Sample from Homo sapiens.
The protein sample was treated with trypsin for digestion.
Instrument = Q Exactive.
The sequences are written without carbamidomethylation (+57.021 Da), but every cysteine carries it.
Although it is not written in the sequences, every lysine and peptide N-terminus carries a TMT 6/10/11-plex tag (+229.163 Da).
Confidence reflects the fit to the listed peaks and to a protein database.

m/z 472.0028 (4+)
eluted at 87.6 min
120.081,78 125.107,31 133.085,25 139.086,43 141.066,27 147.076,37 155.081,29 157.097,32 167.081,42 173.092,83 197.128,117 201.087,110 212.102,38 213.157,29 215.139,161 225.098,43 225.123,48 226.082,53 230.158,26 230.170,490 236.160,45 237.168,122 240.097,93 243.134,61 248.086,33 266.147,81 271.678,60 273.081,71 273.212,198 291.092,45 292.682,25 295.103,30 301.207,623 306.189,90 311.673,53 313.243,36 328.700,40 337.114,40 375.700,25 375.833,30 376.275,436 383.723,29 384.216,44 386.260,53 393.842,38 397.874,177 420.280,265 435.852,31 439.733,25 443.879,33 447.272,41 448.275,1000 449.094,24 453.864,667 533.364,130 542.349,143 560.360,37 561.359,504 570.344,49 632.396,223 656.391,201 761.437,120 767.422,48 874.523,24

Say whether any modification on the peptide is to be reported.
Yes, as follows: phosphorylation on S10.

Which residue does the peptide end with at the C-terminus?
Lysine, symbol K.

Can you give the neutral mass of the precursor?
Subtract 1.00728 from the m/z and multiply the result by 4: 1883.982 Da.

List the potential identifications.
* AFLAELEQNS(ph)PK 0.99

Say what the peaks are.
{"376.275": "y1", "237.168": "y2^2", "301.207": "b1", "448.275": "b2", "561.359": "b3", "632.396": "b4", "761.437": "b5", "874.523": "b6", "542.349": "y3-H3PO4", "271.678": "y3-H3PO4^2", "656.391": "y4-H3PO4", "328.700": "y4-H3PO4^2", "273.212": "a1", "420.280": "a2", "533.364": "a3", "173.092": "AE-CO internal", "201.087": "AE internal", "215.139": "EL-CO internal", "225.123": "EL-H2O internal", "243.134": "EL internal", "120.081": "immonium F", "230.170": "tag ion"}

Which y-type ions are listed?
y1 and y2.